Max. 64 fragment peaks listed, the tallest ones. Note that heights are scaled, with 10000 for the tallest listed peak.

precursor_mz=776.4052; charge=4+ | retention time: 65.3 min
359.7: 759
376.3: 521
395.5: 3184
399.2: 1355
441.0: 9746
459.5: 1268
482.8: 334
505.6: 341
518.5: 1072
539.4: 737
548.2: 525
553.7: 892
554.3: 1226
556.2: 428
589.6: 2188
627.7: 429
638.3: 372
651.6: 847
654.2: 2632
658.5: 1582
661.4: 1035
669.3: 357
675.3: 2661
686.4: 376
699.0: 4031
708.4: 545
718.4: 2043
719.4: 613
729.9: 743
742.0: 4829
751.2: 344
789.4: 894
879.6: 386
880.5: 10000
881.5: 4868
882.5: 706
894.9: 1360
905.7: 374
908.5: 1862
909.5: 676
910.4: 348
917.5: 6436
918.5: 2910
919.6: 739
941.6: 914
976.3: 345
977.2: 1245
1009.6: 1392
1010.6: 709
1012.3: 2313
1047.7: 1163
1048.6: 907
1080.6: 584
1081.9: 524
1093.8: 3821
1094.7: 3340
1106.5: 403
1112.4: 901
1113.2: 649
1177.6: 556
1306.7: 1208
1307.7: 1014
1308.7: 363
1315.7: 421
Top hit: (tmt)-C(cam)GTLGAQPDGEPAALAAAAAAEPPFYK(tmt)
Match confidence: good, 90%
Modifications: a TMT 6/10/11-plex tag on the N-terminus, carbamidomethylation on C1 and a TMT 6/10/11-plex tag on K27
Formula: C133[13C]8H218N32[15N]2O42S
Explained intensity: 59%
Cleavages seen: 14 of 26
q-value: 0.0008
Observed mass: 3101.592 Da
Stretches of unproven order: C1-T3, P8-E11, P12-A13, A14-A17
Explained peaks:
376.3 → y1
441.0 → y5++
539.4 → y2
548.2 → b3
658.5 → b11++
661.4 → b4
669.3 → y3-NH3
686.4 → y3
718.4 → b5
719.4 → b5 isotope
742.0 → b13++
789.4 → b6
880.5 → y5
881.5 → y5 isotope
894.9 → y16++
905.7 → b17++
917.5 → b7
918.5 → b7 isotope
1009.6 → y6
1010.6 → y6 isotope
1012.3 → b20++
1047.7 → b21++
1080.6 → y7
1093.8 → y20++
1112.4 → b22++
1315.7 → b11

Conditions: organism=Homo sapiens. Sample conditions: material: cells (streptavidin-enriched proximity-labeled proteins); genotype: doxycycline-inducible AT1R-APEX overexpression; extract: biotin-streptavidin enrichment; method: TMT multiplexed labeling, Orbitrap. The proteins underwent trypsin digestion. Fragmentation used: CID. The fragment scans are low resolution (about ±0.5 m/z).